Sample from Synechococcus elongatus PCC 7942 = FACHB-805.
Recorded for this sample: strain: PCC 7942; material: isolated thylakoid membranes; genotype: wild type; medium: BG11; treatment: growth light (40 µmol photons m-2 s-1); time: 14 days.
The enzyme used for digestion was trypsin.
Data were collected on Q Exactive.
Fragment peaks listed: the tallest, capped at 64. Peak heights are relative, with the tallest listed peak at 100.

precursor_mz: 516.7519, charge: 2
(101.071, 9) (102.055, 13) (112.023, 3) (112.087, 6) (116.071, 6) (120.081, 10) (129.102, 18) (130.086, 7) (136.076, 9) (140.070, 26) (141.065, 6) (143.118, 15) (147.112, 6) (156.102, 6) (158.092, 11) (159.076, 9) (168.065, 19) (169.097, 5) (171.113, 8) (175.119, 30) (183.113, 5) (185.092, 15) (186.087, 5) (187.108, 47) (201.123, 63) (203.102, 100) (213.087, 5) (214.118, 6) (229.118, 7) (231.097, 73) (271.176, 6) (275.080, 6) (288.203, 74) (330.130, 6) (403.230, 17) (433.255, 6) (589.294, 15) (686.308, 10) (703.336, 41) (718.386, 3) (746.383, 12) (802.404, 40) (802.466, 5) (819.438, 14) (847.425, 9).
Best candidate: TEVNADDLR
Posterior probability: 0.99
Formula: C41H69N13O18 | Theoretical neutral mass: 1031.4884 Da | Precursor error: +0.9 ppm | Intensity explained: 64% | Protein match: Magnesium-chelatase subunit ChlD (chlD, O07345) | Order taken from the database: T1-E2, A5-D6
Interpreted peaks: 102.055 immonium E, 112.087 immonium R-NH3, 158.092 y1-NH3, 175.119 y1, 186.087 internal-NA, 201.123 internal-EV-CO, 203.102 a2, 213.087 b2-H2O, 214.118 internal-VN, 229.118 internal-EV, 231.097 b2, 271.176 y2-NH3, 288.203 y2, 403.230 y3, 589.294 y5, 686.308 y6-NH3, 703.336 y6, 802.404 y7